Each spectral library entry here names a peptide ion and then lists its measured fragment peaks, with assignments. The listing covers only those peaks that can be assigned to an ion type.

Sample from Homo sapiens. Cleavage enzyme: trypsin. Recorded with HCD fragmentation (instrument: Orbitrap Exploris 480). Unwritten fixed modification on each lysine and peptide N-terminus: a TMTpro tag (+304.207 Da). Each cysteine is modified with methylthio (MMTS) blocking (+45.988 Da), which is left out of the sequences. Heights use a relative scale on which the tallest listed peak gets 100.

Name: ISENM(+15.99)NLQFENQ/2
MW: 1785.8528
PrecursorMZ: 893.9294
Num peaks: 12
120.08 68 F immonium
147.08 61 y1
244.09 76 y2-NH3
261.12 48 y2
305.21 71 whole tag
390.30 45 a1
418.30 100 b1
505.33 41 b2
634.37 65 b3
748.42 67 b4
945.50 46 b6-CH4SO
1009.50 33 b6
Confidence in the match: near certain

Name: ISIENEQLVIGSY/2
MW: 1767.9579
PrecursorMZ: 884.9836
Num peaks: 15
171.11 17 IG internal
201.12 21 SI internal
226.08 27 EN-H2O internal
244.09 28 EN internal
269.11 24 y2
305.21 32 whole tag
372.15 29 NEQ internal
418.30 61 b1
505.33 65 b2
600.41 33 b3-H2O
618.42 82 b3
747.46 92 b4
861.50 100 b5
990.55 60 b6
1118.61 36 b7
Confidence in the match: near certain

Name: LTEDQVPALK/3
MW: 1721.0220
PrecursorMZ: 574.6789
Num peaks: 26
141.10 64 PA-CO internal
169.10 61 PA internal
227.07 10 ED-H2O internal
231.10 5 TE internal
244.09 14 DQ internal
245.08 6 ED internal
282.71 5 y2++
305.21 36 whole tag
346.13 6 TED internal
366.75 18 y4++
390.30 15 a1
418.30 66 b1
451.32 100 y1
501.34 19 b2-H2O
519.35 38 b2
546.39 4 y2-H2O
564.40 66 y2
620.40 7 a3
630.38 5 b3-H2O
635.44 50 y3
648.39 50 b3
732.49 66 y4
763.42 78 b4
863.48 23 a5
891.47 63 b5
990.54 8 b6
Confidence in the match: near certain

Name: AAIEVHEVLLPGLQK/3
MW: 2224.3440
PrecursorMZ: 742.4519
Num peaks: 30
110.07 100 H immonium
155.08 5 PG internal
237.14 5 VH internal
239.11 5 HE-CO internal
249.10 3 HE-H2O internal
267.11 6 HE internal
268.17 5 LPG internal
305.21 25 whole tag
348.17 4 EVH-H2O internal
366.18 7 EVH internal
376.25 8 b1
396.23 4 PGLQ internal
423.77 5 y5++
447.29 9 b2
451.32 28 y1
463.27 50 b6++
527.80 82 b7++
560.37 15 b3
562.35 4 y2-NH3
577.33 18 b8++
579.38 9 y2
661.42 3 a4
689.42 48 b4
692.47 4 y3
749.48 8 y4
760.49 6 a5
770.47 3 b5-H2O
788.48 58 b5
846.54 33 y5
925.54 3 b6
Confidence in the match: near certain

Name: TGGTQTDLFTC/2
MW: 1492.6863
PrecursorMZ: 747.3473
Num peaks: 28
120.08 91 F immonium
168.01 6 y1
199.07 3 TD-H2O internal
212.10 12 TQ-H2O internal
217.08 12 TD internal
221.13 19 FT-CO internal
230.11 8 TQ internal
249.12 19 FT internal
269.06 29 y2
305.22 8 whole tag
327.13 5 QTD-H2O internal
345.14 4 QTD internal
398.12 8 y3-H2O
406.26 27 b1
463.28 16 b2
520.31 46 b3
593.36 11 a4
603.34 28 b4-H2O
621.35 55 b4
721.41 5 a5
731.40 6 b5-H2O
749.41 26 b5
850.46 5 b6
947.48 7 b7-H2O
948.46 3 b7-NH3
965.49 100 b7
1050.57 5 a8
1078.57 8 b8
Confidence in the match: near certain

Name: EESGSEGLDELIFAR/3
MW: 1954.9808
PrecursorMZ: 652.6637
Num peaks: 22
120.08 72 F immonium
175.12 100 y1
246.16 24 y2
305.21 72 whole tag
358.16 25 LDE internal
393.23 66 y3
406.26 24 a1
434.26 75 b1
506.31 42 y4
535.31 21 a2
563.30 44 b2
619.39 38 y5
650.33 26 b3
707.36 45 b4
748.44 41 y6
776.38 45 b5-H2O
794.39 55 b5
863.46 87 y7
980.44 33 b7
981.45 40 b7 isotope
1033.57 24 y9
1208.57 18 b9
Confidence in the match: near certain